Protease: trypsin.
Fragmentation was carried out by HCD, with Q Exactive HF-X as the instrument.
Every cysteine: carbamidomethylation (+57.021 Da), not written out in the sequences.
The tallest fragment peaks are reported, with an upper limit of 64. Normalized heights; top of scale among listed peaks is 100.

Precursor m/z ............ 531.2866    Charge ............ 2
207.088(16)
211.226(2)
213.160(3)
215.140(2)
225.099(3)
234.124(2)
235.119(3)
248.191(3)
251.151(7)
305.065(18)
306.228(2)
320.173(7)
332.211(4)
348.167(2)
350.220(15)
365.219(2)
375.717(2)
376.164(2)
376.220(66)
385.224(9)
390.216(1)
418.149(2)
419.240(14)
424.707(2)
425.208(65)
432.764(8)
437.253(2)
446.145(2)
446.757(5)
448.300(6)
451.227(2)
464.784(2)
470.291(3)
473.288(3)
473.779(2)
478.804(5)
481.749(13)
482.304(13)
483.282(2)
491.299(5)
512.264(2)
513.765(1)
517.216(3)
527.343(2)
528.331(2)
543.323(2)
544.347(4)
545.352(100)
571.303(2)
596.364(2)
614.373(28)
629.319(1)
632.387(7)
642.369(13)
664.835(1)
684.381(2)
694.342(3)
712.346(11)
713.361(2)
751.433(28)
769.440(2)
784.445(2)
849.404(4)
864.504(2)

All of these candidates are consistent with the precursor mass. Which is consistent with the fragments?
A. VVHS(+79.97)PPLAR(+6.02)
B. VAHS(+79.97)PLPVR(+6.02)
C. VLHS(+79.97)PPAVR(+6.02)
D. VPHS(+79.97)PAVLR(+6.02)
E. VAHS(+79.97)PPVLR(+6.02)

Answer: C

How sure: 99%
What each peak is:
* 448.300 = y4
* 545.352 = y5
* 712.346 = y6
* 849.404 = y7
* 425.208 = y7 2+
* 481.749 = y8 2+
* 213.160 = b2
* 350.220 = b3
* 517.216 = b4
* 614.373 = y6-H3PO4
* 694.342 = y6-H2O
* 348.167 = y6-NH3 2+
* 751.433 = y7-H3PO4
* 376.220 = y7-H3PO4 2+
* 432.764 = y8-H3PO4 2+
* 332.211 = b3-H2O
* 419.240 = b4-H3PO4
* 684.381 = b7-H3PO4
* 251.151 = int(LH)
* 305.065 = int(HS(+79.97))
* 365.219 = int(PPAV)
* 418.149 = int(LHS(+79.97))